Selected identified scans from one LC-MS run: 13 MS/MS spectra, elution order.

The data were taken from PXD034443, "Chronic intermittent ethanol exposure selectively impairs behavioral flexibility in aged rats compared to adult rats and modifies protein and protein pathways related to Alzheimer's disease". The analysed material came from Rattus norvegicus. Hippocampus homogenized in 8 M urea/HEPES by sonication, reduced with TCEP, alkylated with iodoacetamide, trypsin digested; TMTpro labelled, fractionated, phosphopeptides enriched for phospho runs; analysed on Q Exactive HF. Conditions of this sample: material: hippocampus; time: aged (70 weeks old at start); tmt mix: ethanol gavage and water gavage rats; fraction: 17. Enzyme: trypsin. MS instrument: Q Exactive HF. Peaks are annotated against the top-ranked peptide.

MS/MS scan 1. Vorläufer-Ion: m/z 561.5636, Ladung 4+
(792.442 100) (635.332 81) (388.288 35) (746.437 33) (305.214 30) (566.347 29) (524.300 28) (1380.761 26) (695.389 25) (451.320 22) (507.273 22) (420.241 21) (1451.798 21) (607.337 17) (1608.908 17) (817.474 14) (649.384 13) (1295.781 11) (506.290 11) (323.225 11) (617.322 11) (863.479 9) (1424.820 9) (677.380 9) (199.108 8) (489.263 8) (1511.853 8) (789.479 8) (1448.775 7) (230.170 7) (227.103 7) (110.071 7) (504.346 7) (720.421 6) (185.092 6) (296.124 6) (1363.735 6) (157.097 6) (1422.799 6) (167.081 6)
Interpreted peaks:
ion	m/z
y4	792.44
b3	635.33
int(PSEK[+304.2071])	746.44
cleaved tag	305.21
y2	566.35
b7	1380.76
y3	695.39
y1	451.32
b2	507.27
b1	420.24
b8	1451.80
a3	607.34
y9	1608.91
int(PSEK[+304.2071]A)	817.47
int(SEK[+304.2071])	649.38
y6	1295.78
b3-H2O	617.32
y5	863.48
y7	1424.82
y3-H2O	677.38
int(PE-CO)	199.11
b2-H2O	489.26
y8	1511.85
int(PE)	227.10
int(K[+304.2071]A)	504.35
int(SEK[+304.2071]A)	720.42
int(PS)	185.09
b7-NH3	1363.74
int(PS-CO)	157.10
int(PS-H2O)	167.08
Sequence: [+304.2071]-DSQPSEK[+304.2071]APEDK[+304.2071] - 0.99
Molecular formula: C78[13C]21H162N18[15N]6O33 | Calculated monoisotopic mass: 2242.2263 Da | Matched intensity: 82%

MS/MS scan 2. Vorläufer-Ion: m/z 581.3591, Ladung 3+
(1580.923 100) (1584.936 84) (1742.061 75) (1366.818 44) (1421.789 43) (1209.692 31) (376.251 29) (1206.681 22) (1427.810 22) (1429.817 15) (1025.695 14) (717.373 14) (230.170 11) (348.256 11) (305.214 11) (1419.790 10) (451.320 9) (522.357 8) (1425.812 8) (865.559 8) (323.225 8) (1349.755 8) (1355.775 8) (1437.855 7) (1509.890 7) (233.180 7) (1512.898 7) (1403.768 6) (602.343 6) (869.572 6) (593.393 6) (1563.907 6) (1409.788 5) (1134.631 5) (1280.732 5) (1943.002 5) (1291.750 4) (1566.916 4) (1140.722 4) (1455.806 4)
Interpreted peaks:
ion	m/z
parent	1742.06
y7	1366.82
b1	376.25
y4	1025.70
b4	717.37
a1	348.26
cleaved tag	305.21
y1	451.32
y2	522.36
b3	602.34
y3	593.39
b7	1291.75
y5	1140.72
Sequence: [+304.2071]-APEDK[+304.2071]AAK[+304.2071] - 0.99
Molecular formula: C59[13C]21H135N13[15N]6O22 | Calculated monoisotopic mass: 1741.0556 Da | Matched intensity: 34%

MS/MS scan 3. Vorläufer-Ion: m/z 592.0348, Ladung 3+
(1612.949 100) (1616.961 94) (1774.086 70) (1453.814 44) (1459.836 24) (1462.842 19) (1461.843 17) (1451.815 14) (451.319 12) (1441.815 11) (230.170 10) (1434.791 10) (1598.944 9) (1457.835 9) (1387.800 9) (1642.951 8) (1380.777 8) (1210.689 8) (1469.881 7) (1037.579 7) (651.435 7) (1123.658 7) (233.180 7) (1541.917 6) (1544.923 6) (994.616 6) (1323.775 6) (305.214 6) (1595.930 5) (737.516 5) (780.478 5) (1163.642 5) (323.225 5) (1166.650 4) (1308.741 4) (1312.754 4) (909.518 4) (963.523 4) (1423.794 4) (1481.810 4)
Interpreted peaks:
ion	m/z
parent	1774.09
y1	451.32
b5	1210.69
y6	1037.58
y3	651.44
b4	1123.66
b3	994.62
b6	1323.78
cleaved tag	305.21
b1	737.52
y4	780.48
y5	909.52
Sequence: [+304.2071]-K[+304.2071]QEESLK[+304.2071] - 0.90
Molecular formula: C60[13C]21H139N13[15N]6O23 | Calculated monoisotopic mass: 1773.0818 Da | Matched intensity: 24%

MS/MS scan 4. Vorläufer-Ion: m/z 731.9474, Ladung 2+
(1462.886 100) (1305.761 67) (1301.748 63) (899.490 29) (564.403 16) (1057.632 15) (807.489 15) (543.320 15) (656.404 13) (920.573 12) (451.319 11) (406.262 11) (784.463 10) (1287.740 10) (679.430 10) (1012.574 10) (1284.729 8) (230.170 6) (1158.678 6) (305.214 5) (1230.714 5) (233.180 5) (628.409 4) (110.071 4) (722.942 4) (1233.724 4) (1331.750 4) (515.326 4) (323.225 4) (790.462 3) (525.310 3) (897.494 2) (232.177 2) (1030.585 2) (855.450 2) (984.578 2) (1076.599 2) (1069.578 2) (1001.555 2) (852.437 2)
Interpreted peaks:
ion	m/z
parent	1462.89
b5	899.49
y2	564.40
y6	1057.63
y4	807.49
b2	543.32
b3	656.40
y5	920.57
y1	451.32
b1	406.26
b4	784.46
y3	679.43
b6	1012.57
cleaved tag	305.21
a3	628.41
immonium H	110.07
parent-H2O^2	722.94
a2	515.33
y4-NH3	790.46
b2-H2O	525.31
a6	984.58
Sequence: [+304.2071]-THLQDLK[+304.2071] - 0.99
Molecular formula: C53[13C]14H113N13[15N]4O18 | Calculated monoisotopic mass: 1461.8801 Da | Matched intensity: 60%

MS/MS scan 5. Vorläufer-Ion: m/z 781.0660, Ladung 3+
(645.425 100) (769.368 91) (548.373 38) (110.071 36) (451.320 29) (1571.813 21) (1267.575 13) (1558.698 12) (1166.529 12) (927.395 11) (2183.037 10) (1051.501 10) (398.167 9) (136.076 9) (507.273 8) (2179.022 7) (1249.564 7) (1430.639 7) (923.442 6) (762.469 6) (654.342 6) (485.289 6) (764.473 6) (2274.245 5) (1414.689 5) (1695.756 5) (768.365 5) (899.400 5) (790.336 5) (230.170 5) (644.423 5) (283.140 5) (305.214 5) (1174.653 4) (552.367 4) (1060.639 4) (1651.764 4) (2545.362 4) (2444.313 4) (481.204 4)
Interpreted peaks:
ion	m/z
y3	645.43
b4	769.37
y2	548.37
immonium H	110.07
y1	451.32
y11	1571.81
b9	1267.58
b11	1558.70
b8	1166.53
b7	1051.50
int(DPGQ)	398.17
immonium Y	136.08
b2	507.27
b9-H2O	1249.56
b10	1430.64
b6	923.44
b3	654.34
y4-H2O	764.47
b12	1695.76
int(PGQ)	283.14
cleaved tag	305.21
y7	1174.65
Sequence: [+304.2071]-SDFDPGQDTYQHPPK[+304.2071] via the M+1 peak - 0.90
Molecular formula: C92[13C]14H156N22[15N]4O33 | Calculated monoisotopic mass: 2339.1679 Da | Matched intensity: 82%

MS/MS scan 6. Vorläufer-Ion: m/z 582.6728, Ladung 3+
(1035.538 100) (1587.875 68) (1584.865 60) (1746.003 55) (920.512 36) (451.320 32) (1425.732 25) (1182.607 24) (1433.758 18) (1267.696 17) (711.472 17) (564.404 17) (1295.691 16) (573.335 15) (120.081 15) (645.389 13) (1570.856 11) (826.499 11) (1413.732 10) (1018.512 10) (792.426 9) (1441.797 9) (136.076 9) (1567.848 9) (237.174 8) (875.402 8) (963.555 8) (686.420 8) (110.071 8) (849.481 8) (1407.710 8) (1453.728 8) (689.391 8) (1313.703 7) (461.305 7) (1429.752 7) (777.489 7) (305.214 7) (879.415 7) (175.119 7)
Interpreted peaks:
ion	m/z
b7	1035.54
parent	1746.00
b6	920.51
y1	451.32
b8	1182.61
y9-H2O	1267.70
y3	711.47
y2	564.40
b9	1295.69
immonium F	120.08
y4	826.50
b7-NH3	1018.51
b4-NH3	689.39
cleaved tag	305.21
Sequence: [+304.2071]-RGTSVDDFLK[+304.2071] - 0.90
Molecular formula: C65[13C]14H130N16[15N]4O23 | Calculated monoisotopic mass: 1744.9969 Da | Matched intensity: 50%

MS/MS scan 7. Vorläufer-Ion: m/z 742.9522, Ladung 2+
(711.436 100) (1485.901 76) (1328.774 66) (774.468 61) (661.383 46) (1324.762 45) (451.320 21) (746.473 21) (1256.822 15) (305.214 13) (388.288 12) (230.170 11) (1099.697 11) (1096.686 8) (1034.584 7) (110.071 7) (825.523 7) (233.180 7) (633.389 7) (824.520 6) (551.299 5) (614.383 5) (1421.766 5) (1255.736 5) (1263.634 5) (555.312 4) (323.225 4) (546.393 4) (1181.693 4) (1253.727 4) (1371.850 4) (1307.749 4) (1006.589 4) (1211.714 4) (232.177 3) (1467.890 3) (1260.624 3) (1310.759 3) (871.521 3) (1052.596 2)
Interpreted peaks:
ion	m/z
y3	711.44
b4	774.47
b3	661.38
y1	451.32
a4	746.47
y5	1256.82
cleaved tag	305.21
b6	1034.58
a3	633.39
y4	824.52
y2	614.38
int(K[+304.2071]L)	546.39
y6	1371.85
a6	1006.59
b5	871.52
Sequence: [+42.0106]-ADK[+304.2071]LPYK[+304.2071] - 0.99
Molecular formula: C57[13C]14H115N11[15N]4O18 | Calculated monoisotopic mass: 1483.8896 Da | Matched intensity: 51%

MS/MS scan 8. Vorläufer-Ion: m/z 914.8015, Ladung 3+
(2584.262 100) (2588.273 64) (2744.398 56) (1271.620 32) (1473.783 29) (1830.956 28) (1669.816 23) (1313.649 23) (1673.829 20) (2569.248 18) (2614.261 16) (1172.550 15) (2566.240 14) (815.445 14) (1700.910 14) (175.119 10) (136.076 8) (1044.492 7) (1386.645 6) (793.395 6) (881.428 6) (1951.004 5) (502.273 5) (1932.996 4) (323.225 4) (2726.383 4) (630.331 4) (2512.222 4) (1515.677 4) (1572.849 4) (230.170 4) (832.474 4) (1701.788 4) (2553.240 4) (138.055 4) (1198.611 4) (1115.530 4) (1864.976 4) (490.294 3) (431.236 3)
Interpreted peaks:
ion	m/z
b4-NH3	815.45
y1	175.12
immonium Y	136.08
y8	793.40
y6	502.27
y7	630.33
b4	832.47
b2	490.29
y5	431.24
Sequence: [+304.2071]-GQWRPLSVEDVGAYSYQAGAAGR - 0.90
Molecular formula: C115[13C]7H185N33[15N]2O37 | Calculated monoisotopic mass: 2741.3846 Da | Matched intensity: 10%

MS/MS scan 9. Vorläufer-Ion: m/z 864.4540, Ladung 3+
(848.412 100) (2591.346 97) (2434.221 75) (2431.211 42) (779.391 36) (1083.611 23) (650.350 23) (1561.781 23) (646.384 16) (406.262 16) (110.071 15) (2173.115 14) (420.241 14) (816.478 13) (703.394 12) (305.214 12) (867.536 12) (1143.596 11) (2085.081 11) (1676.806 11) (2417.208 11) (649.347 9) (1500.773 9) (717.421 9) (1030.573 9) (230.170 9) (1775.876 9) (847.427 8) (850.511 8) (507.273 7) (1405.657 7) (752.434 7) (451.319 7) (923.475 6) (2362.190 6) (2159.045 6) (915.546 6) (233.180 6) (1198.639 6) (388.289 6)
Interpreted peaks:
ion	m/z
parent	2591.35
y6	1083.61
y10	1561.78
b1	420.24
b5	816.48
b4	703.39
cleaved tag	305.21
y4	867.54
y15	2085.08
y11	1676.81
b7	1030.57
y12	1775.88
y4-NH3	850.51
b2	507.27
y1	451.32
b6	915.55
y7	1198.64
Sequence: [+304.2071]-DSPVLVDSFEDSEPYRK[+304.2071] - 0.99
Molecular formula: C103[13C]14H181N23[15N]4O38 | Calculated monoisotopic mass: 2590.3412 Da | Matched intensity: 38%

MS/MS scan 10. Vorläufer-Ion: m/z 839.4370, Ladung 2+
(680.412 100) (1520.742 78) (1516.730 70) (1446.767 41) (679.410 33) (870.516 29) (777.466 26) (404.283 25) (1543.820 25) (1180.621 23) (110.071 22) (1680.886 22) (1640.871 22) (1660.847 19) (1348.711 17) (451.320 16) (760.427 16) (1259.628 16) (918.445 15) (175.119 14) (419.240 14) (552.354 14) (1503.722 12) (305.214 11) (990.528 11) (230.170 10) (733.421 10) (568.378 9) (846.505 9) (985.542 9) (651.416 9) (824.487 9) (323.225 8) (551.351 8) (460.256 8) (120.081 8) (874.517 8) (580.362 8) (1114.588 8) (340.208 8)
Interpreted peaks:
ion	m/z
b4	760.43
b8	1259.63
y7	918.45
y1	175.12
y3	419.24
cleaved tag	305.21
immonium F	120.08
Sequence: [+304.2071]-NNLNPSWEPFR - 0.90
Molecular formula: C70[13C]7H113N19[15N]2O21 | Calculated monoisotopic mass: 1676.8595 Da | Matched intensity: 12%

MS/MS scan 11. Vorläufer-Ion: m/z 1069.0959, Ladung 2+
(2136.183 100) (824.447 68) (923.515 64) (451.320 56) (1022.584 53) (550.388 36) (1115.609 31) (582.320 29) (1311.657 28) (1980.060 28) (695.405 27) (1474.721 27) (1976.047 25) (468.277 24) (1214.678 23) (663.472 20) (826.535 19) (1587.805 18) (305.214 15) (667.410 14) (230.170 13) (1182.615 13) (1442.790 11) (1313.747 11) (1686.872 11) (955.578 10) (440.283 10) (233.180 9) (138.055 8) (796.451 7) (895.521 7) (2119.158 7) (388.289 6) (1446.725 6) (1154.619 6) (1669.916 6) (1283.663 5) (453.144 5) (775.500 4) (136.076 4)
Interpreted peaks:
ion	m/z
b4	824.45
b5	923.52
y1	451.32
b6	1022.58
y2	550.39
y6	1115.61
b2	582.32
b8	1311.66
b3	695.41
b9	1474.72
b1	468.28
y7	1214.68
y3	663.47
y4	826.54
b10	1587.81
cleaved tag	305.21
a3	667.41
b7	1182.62
y9	1442.79
y8	1313.75
b11	1686.87
y5	955.58
a1	440.28
a4	796.45
a5	895.52
a9	1446.73
a7	1154.62
y11	1669.92
a8	1283.66
int(C[+57.0215]EY)	453.14
immonium Y	136.08
Sequence: [+304.2071]-YNIEVVC[+57.0215]EYIVK[+304.2071] - 0.99
Molecular formula: C86[13C]14H159N17[15N]4O27S | Calculated monoisotopic mass: 2136.1786 Da | Matched intensity: 77%

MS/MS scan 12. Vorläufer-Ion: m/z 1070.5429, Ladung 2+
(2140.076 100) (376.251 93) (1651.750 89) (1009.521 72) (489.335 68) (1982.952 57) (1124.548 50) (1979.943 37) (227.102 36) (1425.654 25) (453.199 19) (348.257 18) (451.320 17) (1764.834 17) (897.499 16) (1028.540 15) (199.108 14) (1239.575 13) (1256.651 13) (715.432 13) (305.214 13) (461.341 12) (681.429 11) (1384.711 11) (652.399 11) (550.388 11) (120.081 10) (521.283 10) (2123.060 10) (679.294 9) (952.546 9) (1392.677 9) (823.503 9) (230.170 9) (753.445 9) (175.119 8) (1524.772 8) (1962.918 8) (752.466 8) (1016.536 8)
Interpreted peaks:
ion	m/z
parent	2140.08
b1	376.25
y14	1651.75
y9	1009.52
b2	489.34
y10	1124.55
int(PE)	227.10
y12	1425.65
a1	348.26
y15	1764.83
int(PE-CO)	199.11
y11	1239.58
b4	715.43
cleaved tag	305.21
a2	461.34
immonium F	120.08
y5	521.28
b9	1392.68
y1	175.12
b6	1016.54
Sequence: [+304.2071]-ALPEWDDNFNIFAAGR - 0.99
Molecular formula: C92[13C]7H143N23[15N]2O28 | Calculated monoisotopic mass: 2139.0710 Da | Matched intensity: 70%

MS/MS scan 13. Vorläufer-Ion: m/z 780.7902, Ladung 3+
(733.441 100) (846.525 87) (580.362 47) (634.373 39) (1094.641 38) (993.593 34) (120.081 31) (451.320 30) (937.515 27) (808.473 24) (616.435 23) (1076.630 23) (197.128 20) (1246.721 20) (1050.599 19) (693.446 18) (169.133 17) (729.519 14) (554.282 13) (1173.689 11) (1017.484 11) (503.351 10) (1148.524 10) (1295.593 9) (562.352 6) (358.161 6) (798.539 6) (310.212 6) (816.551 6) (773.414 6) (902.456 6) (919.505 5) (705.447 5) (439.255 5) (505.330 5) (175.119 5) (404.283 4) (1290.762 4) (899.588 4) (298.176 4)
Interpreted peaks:
ion	m/z
b4	733.44
b5	846.53
y2	580.36
b3	634.37
b7	1094.64
b6	993.59
immonium F	120.08
y1	451.32
y5	937.52
y4	808.47
b7-H2O	1076.63
int(PV)	197.13
y8	1246.72
y6	1050.60
y3	693.45
int(PV-CO)	169.13
int(PVIED)	554.28
b8-H2O	1173.69
y2-H2O	562.35
int(IED)	358.16
int(PVI)	310.21
y5-H2O	919.51
a4	705.45
int(PVIE)	439.26
b2	505.33
b9	1290.76
int(TPV)	298.18
Sequence: [+304.2071]-SLEVIFTPVIEDIEK[+304.2071] - 0.99
Molecular formula: C96[13C]14H180N18[15N]4O32 | Calculated monoisotopic mass: 2339.3485 Da | Matched intensity: 85%